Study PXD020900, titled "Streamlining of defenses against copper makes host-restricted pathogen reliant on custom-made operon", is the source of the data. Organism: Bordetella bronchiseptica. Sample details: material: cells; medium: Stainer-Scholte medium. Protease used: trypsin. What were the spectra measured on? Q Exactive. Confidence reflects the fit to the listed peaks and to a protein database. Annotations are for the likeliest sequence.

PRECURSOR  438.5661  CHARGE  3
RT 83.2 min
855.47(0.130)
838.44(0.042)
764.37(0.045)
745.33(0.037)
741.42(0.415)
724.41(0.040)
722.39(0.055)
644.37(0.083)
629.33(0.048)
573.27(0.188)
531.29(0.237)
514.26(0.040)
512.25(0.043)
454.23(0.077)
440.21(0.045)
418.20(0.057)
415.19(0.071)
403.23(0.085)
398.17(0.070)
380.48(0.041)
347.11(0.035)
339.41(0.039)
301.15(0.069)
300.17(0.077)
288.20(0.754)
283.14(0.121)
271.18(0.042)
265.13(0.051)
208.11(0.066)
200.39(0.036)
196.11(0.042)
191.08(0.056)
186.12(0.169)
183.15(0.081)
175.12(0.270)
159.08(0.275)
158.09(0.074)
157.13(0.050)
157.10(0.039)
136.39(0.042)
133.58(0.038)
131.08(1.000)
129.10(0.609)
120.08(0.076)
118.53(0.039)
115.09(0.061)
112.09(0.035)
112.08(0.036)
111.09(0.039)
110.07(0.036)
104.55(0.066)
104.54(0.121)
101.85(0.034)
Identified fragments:
175.12 y1 +R
288.20 y2 +L
403.23 y3 +D
531.29 y4 +Q
644.37 y5 +L
741.42 y6 +P
855.47 y7 +N
159.08 b2 +SA
573.27 b6
158.09 y1-NH3
271.18 y2-NH3
514.26 y4-NH3
724.41 y6-NH3
838.44 y7-NH3
131.08 a2
186.12 internal-GK
300.17 internal-GKN
301.15 internal-DGK
415.19 internal-DGKN
454.23 internal-PLQD
112.09 immonium R-NH3
Hits:
1. SADGKNPLQDLR - high
Mods: none; Elemental formula: C54H92N18O20; Theoretical neutral mass: 1312.6735 Da; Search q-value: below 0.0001; From protein: ABC transporter, substrate-binding protein, family 5 (L490_4417, A0ABR4RPY4); Location: 302-313; Organism: Bordetella bronchiseptica; Observed mass: 1312.676 Da; Stretches of unproven order: S1-A2, D3-K5